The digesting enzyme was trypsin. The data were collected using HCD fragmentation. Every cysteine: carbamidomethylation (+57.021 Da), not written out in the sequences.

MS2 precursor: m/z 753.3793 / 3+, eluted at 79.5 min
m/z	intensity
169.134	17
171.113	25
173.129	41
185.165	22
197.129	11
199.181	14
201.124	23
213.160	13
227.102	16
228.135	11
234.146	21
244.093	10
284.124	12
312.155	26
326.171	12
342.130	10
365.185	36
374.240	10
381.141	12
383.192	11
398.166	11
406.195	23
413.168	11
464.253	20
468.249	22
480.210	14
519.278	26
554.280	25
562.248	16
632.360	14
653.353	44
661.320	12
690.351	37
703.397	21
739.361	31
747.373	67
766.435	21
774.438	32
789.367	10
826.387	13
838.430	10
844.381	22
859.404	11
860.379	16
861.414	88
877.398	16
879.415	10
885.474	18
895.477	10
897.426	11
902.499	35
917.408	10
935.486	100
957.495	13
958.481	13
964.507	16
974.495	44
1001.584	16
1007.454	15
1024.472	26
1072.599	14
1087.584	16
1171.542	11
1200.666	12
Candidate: AVANETGSFFFLINGPEVMSK
Confidence: almost certain, 99%
Modified residues: none | Chemical formula: C103H156N24O31S | Calculated mass: 2257.1089 Da | Error: +3.2 ppm | Share of listed intensity explained: 37% | Bonds covered: 11 of 20 | Order taken from the database: A1-V2, A3-F9, P16-E17, S20-K21
Fragment assignments:
| m/z | ion |
|---|---|
| 171.113 | b2 |
| 234.146 | y2 |
| 284.124 | internal GPE |
| 326.171 | internal PEV |
| 365.185 | y3 |
| 383.192 | internal GPEV |
| 398.166 | internal NGPE |
| 464.253 | y4 |
| 690.351 | y6 |
| 747.373 | y7 |
| 844.381 | y8-NH3 |
| 859.404 | b9-H2O |
| 860.379 | b9-NH3 |
| 861.414 | y8 |
| 877.398 | b9 |
| 974.495 | y9 |
| 1007.454 | b10-NH3 |
| 1024.472 | b10 |
| 1087.584 | y10 |
| 1171.542 | b11 |
Further peaks fit a co-eluting peptide: SINPDEAVAYGAAVQAAILSGDK (3+), giving b2 201.124, y4 406.195, y5 519.278, y6 632.360, y7 703.397, y8 774.438, b9 897.426, y9 902.499, y11 1072.599, y13 1200.666